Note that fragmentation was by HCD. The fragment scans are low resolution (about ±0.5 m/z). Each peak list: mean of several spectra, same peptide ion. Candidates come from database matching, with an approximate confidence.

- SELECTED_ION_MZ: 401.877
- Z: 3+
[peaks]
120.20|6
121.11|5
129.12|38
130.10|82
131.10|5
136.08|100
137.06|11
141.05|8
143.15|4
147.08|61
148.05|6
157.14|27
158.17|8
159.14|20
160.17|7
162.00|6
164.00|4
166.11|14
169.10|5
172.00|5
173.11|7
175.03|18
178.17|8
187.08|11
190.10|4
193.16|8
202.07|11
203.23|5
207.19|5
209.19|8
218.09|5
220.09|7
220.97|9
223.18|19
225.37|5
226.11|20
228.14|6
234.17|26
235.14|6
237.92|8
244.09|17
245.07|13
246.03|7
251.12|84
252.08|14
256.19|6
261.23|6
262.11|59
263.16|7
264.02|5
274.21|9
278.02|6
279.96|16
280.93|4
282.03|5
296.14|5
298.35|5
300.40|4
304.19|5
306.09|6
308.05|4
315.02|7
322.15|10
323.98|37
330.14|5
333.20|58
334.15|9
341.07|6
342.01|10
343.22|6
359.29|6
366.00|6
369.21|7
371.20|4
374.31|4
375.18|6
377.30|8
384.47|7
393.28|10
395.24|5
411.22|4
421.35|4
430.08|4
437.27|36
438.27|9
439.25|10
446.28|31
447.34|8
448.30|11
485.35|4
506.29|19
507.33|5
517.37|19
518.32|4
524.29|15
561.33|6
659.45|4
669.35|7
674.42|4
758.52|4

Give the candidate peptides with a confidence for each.
LHWSYALADK (confident)

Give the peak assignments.
  136.08 immonium Y
  251.12 b2
  130.10 y1-NH3
  147.08 y1
  262.11 y2
  333.20 y3
  129.12 y1-H2O
  437.27 b3
  446.28 y4
  159.14 immonium W
  506.29 b4-H2O
  223.18 a2
  517.37 y5
  524.29 b4
  438.27 b3 13C
  447.34 y4 13C
  507.33 b4-H2O 13C
  518.32 y5 13C

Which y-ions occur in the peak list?
y1, y2, y3, y4 and y5.